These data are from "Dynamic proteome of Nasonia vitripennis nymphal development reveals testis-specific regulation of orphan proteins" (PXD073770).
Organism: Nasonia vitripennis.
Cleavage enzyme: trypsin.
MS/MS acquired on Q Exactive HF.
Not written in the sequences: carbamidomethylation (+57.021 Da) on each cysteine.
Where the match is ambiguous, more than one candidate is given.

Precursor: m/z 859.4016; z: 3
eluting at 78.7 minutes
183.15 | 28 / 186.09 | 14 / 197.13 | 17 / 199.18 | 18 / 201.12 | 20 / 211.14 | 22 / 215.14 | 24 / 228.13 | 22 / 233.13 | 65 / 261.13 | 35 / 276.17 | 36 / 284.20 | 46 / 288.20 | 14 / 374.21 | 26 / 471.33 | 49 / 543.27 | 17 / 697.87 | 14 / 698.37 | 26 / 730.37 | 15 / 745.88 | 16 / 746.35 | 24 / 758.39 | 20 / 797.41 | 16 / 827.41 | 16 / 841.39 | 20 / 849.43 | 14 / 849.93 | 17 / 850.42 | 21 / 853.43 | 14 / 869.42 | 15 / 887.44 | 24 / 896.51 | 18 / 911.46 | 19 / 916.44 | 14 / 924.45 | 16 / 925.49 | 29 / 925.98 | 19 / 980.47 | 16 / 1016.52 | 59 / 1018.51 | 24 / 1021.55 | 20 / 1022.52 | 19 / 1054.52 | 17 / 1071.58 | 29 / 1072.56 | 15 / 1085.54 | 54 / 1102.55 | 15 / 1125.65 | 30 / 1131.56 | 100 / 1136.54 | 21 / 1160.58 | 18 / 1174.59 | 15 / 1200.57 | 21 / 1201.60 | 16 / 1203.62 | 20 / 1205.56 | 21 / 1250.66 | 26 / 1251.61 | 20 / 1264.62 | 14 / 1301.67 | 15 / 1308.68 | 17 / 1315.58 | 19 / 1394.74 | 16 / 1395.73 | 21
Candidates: {"M[+15.9949]IINEELMASLDDPTETVVM[+15.9949]HR": "90%"}
Modifications: oxidation on M1 and oxidation on M20
Elemental formula: C107H178N28O39S3
Mass error: -5.4 ppm
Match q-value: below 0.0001
Protein: Eukaryotic translation initiation factor 3 subunit C (A0A7M7QF20)
Location: 789-810
Species: Nasonia vitripennis
Measured neutral mass: 2575.183 Da
Residues the ladder does not order: M1-I2, N4-E5, E6-L11, P14-T15, T17-R22
Ions assigned:
183.15 | 28 [unknown] / 186.09 | 14 [unknown] / 197.13 | 17 [b2-CH4SO] / 199.18 | 18 [unknown] / 201.12 | 20 [unknown] / 211.14 | 22 [unknown] / 215.14 | 24 [unknown] / 228.13 | 22 [unknown] / 233.13 | 65 [a2] / 261.13 | 35 [b2] / 276.17 | 36 [unknown] / 284.20 | 46 [unknown] / 288.20 | 14 [unknown] / 374.21 | 26 [b3] / 471.33 | 49 [unknown] / 543.27 | 17 [y9++] / 697.87 | 14 [unknown] / 698.37 | 26 [unknown] / 730.37 | 15 [unknown] / 745.88 | 16 [unknown] / 746.35 | 24 [unknown] / 758.39 | 20 [y6] / 797.41 | 16 [unknown] / 827.41 | 16 [unknown] / 841.39 | 20 [unknown] / 849.43 | 14 [unknown] / 849.93 | 17 [unknown] / 850.42 | 21 [unknown] / 853.43 | 14 [unknown] / 869.42 | 15 [y7-H2O] / 887.44 | 24 [y7] / 896.51 | 18 [unknown] / 911.46 | 19 [unknown] / 916.44 | 14 [unknown] / 924.45 | 16 [unknown] / 925.49 | 29 [unknown] / 925.98 | 19 [unknown] / 980.47 | 16 [y17++] / 1016.52 | 59 [unknown] / 1018.51 | 24 [unknown] / 1021.55 | 20 [unknown] / 1022.52 | 19 [unknown] / 1054.52 | 17 [unknown] / 1071.58 | 29 [unknown] / 1072.56 | 15 [unknown] / 1085.54 | 54 [y9] / 1102.55 | 15 [unknown] / 1125.65 | 30 [unknown] / 1131.56 | 100 [unknown] / 1136.54 | 21 [unknown] / 1160.58 | 18 [unknown] / 1174.59 | 15 [unknown] / 1200.57 | 21 [y10] / 1201.60 | 16 [unknown] / 1203.62 | 20 [unknown] / 1205.56 | 21 [unknown] / 1250.66 | 26 [unknown] / 1251.61 | 20 [unknown] / 1264.62 | 14 [unknown] / 1301.67 | 15 [unknown] / 1308.68 | 17 [unknown] / 1315.58 | 19 [y11] / 1394.74 | 16 [unknown] / 1395.73 | 21 [unknown]